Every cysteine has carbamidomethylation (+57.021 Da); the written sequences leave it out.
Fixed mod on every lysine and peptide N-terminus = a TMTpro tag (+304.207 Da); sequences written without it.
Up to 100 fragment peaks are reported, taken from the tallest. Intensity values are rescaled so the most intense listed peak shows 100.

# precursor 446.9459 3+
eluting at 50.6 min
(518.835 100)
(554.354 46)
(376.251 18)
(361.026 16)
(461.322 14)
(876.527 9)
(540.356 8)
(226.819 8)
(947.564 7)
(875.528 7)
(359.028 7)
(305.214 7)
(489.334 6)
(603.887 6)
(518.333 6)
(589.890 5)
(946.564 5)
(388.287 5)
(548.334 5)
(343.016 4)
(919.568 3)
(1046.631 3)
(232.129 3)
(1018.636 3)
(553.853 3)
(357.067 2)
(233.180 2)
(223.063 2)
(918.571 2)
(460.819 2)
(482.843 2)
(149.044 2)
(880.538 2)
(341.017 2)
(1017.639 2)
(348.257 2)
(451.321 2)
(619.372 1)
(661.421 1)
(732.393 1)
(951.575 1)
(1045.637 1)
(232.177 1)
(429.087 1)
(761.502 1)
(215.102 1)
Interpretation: ALKDAVN
Assignment confidence: 99%
Formula: C47[13C]14H105N11[15N]4O17; Calculated monoisotopic mass: 1337.8164 Da; Matched intensity: 62%; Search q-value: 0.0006
Fragment assignments:
  232.129 y2
  376.251 b1
  489.334 b2
  461.322 b3(2+)
  518.835 b4(2+)
  554.354 b5(2+)
  603.887 b6(2+)
  215.102 y2-NH3
  348.257 a1
  548.334 int. KD
  619.372 int. KDA
  661.421 int. LKD
  305.214 tag ion

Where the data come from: Protein cleavage by trypsin. The instrument was Orbitrap Fusion Lumos.